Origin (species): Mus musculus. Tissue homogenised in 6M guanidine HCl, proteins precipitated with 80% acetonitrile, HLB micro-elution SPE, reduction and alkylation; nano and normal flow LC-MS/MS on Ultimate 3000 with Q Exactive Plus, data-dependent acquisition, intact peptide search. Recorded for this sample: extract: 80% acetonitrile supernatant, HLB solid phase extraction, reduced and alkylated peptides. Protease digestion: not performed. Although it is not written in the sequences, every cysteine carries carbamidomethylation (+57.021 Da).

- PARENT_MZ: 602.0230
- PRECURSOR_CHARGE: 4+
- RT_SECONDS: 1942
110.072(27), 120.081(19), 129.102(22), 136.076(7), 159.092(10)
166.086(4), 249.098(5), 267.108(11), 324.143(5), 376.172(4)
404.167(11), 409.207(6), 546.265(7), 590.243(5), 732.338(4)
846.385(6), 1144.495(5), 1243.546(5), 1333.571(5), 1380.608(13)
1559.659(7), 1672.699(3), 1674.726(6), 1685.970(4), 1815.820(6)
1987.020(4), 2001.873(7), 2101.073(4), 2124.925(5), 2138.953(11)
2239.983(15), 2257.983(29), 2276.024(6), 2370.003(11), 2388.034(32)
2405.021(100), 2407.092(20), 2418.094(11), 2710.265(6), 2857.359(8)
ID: (+42.01)-SHHWGYSKHNGPENWHKDF - almost certain, 99%
Chemical formula: C110H141N33O30; Matched intensity: 52%; Cleavages seen: 14 of 18; Measured neutral mass: 2404.063 Da; Order taken from the database: Y6-K8, N10-G11, P12-E13
Annotation:
y18-H2O: 2257.983
Imm-H: 110.072
Imm-F: 120.081
b18: 2239.983
y11: 1380.608
b2: 267.108
y17: 2138.953
b3: 404.167
Imm-W: 159.092
y4: 546.265
Imm-Y: 136.076
y16: 2001.873
b13: 1559.659
y15: 1815.820
y3: 409.207
y6: 846.385
y18: 2276.024
b11: 1333.571
b9-H2O: 1144.495
y10: 1243.546
b2-H2O: 249.098
b17: 2124.925
b5 2+: 324.143
b4: 590.243
y1: 166.086
y5: 732.338
a3: 376.172